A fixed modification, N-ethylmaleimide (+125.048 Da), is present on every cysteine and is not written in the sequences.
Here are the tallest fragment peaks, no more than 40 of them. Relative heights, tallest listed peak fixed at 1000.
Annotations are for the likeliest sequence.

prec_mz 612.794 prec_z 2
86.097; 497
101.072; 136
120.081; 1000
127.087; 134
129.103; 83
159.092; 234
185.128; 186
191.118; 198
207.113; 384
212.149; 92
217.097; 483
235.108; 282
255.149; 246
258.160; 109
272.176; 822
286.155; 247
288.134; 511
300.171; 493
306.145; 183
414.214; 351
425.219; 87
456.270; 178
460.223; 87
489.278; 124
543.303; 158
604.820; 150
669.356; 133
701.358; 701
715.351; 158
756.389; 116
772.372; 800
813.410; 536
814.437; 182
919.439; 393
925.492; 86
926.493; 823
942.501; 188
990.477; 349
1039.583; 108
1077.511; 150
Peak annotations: {"y2 +GK[Label:13C(6)15N(2)]": 212.149, "y4 +PF": 456.270, "y5 +S": 543.303, "y7 +GD": 715.351, "y8 +G": 772.372, "y9 +F": 919.439, "y9^2+": 460.223, "y10 +A": 990.477, "y11 +S": 1077.511, "b2 +FS": 235.108, "b3 +A": 306.145, "b2-18": 217.097, "b3-18": 288.134, "a2": 207.113, "imm F": 120.081}
Suggested sequence: FSAFGGDSPFGK[Label:13C(6)15N(2)]
Assignment confidence: very strong
Close rivals: none close
PTMs: a heavy SILAC label on K12; Backbone bonds with an ion: 8 of 11; Residues the ladder does not order: G6-D7, P9-F10, G11-K12

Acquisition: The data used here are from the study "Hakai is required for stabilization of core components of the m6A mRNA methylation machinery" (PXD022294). The sample derives from Drosophila melanogaster. Sample conditions: strain: S2R+; material: cells; silac mix: Hakai knockdown (heavy) vs lacZ control knockdown (light), forward. The protease here was trypsin. Which instrument and fragmentation? Q Exactive Plus and HCD.